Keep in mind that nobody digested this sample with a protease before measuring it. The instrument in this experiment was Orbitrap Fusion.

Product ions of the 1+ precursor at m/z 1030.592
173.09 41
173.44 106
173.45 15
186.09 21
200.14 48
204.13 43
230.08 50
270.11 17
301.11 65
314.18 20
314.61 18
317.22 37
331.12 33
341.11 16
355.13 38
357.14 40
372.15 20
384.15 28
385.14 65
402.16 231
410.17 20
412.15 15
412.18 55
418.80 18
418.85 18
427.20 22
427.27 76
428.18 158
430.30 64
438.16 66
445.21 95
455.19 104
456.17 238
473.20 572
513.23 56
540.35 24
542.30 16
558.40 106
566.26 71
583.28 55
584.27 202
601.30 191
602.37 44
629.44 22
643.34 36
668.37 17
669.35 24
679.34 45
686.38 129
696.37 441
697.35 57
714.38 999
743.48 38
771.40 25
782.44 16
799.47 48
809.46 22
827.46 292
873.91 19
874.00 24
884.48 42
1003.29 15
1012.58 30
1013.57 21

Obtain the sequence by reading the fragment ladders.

The 1+ precursor at m/z 1030.592 corresponds to a neutral mass of 1029.585 Da.

The y-ion series, read from the C-terminus, with a start of 19.018 (water plus a proton):
y2 204.13: +185.11 = a gap consistent with G + K
y3 317.22: +113.09 = L/I
y4 430.30: +113.08 = L/I
y5 558.40: +128.10 = K
y6 629.44: +71.04 = A
y7 743.48: +114.04 = N
Interval from the last y ion to the full peptide (MH+): 287.11 = a gap consistent with T + W

b fragments, read from the N-terminus, starting with one proton (1.007):
b2 173.09: +172.08 = a gap consistent with A + T
b4 402.16: +229.07 = a gap consistent with D + N
b5 473.20: +71.04 = A
b6 601.30: +128.10 = K
b7 714.38: +113.08 = L/I
b8 827.46: +113.08 = L/I
b9 884.48: +57.02 = G
Spacing between the final b ion and MH+ minus water: 128.10 = K

From b 173.09, y 743.48 and the neutral mass: 115.03 = D

Reading, N- to C-terminus: [172.08 Da]DNAKLLGK (unresolved stretches are given as masses). Each L may be isoleucine.

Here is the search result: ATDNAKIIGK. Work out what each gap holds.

AT weighs 172.085, for the gap of 172.08.
Calculated mass 1029.582 Da; observed 1029.585 Da.

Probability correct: 99%
Peak identities: 173.09 = b2, 186.09 = int. NA, 200.14 = int. AK, 204.13 = y2, 230.08 = int. DN, 301.11 = int. DNA, 314.18 = int. NAK, 317.22 = y3, 331.12 = int. TDN, 402.16 = b4, 427.27 = int. NAKI, 430.30 = y4, 445.21 = a5, 455.19 = b5-H2O, 456.17 = b5-NH3, 473.20 = b5, 558.40 = y5, 583.28 = b6-H2O, 584.27 = b6-NH3, 601.30 = b6, 629.44 = y6, 686.38 = a7, 696.37 = b7-H2O, 697.35 = b7-NH3, 714.38 = b7, 743.48 = y7, 799.47 = a8, 809.46 = b8-H2O, 827.46 = b8, 884.48 = b9, 1012.58 = prec-H2O, 1013.57 = prec-NH3